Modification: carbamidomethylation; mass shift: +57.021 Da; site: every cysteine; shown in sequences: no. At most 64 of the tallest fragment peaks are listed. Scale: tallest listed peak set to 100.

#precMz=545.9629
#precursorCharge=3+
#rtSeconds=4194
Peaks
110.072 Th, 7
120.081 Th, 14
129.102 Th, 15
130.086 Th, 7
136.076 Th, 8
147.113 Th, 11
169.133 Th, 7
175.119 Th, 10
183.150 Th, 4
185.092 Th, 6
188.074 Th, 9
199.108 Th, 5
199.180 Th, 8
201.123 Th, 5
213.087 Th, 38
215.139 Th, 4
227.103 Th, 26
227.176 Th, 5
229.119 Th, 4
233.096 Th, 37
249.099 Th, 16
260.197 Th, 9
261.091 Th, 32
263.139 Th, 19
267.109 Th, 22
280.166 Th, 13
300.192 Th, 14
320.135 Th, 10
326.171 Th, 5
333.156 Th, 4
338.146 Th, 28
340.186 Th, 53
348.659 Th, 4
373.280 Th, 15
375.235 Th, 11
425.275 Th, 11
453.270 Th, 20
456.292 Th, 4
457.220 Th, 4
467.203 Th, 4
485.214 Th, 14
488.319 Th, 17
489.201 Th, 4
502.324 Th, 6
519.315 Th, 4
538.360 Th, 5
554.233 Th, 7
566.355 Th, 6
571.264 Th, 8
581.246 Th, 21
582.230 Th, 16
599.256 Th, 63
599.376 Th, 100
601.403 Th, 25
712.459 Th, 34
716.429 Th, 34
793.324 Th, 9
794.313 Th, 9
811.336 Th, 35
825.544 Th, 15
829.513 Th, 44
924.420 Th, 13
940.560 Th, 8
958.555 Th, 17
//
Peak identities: y1 = 147.113; y2 = 260.197; y3 = 373.280; y4 = 502.324; y5 = 599.376; y5++ = 300.192; y6 = 712.459; y7 = 825.544; y9++ = 519.315; b2 = 267.109; b3 = 338.146; b4 = 485.214; b5 = 599.256; b6++ = 348.659; b7 = 811.336; b8 = 924.420; y1-H2O = 129.102; y1-NH3 = 130.086; b2-H2O = 249.099; b3-H2O = 320.135; b4-H2O = 467.203; b5-H2O = 581.246; b5-NH3 = 582.230; b7-H2O = 793.324; b7-NH3 = 794.313; a4 = 457.220; a5 = 571.264; int(PD-CO) = 185.092; int(PE-CO) = 199.108; int(IL-CO) = 199.180; int(DI-CO) = 201.123; int(PD) = 213.087; int(PE) = 227.103; int(IL) = 227.176; int(DI) = 229.119; int(PDI) = 326.171; int(AFN) = 333.156; int(LPE) = 340.186; int(ILPE) = 453.270; immonium H = 110.072; immonium F = 120.081
Assignment: EHAFNPDILPELLK
Confidence: very strong, 99%
Mods: none | Intensity explained: 68% | Precursor neutral mass: 1634.867 Da

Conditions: Protease used: trypsin. Instrument: Orbitrap Exploris 480 (fragmentation by HCD).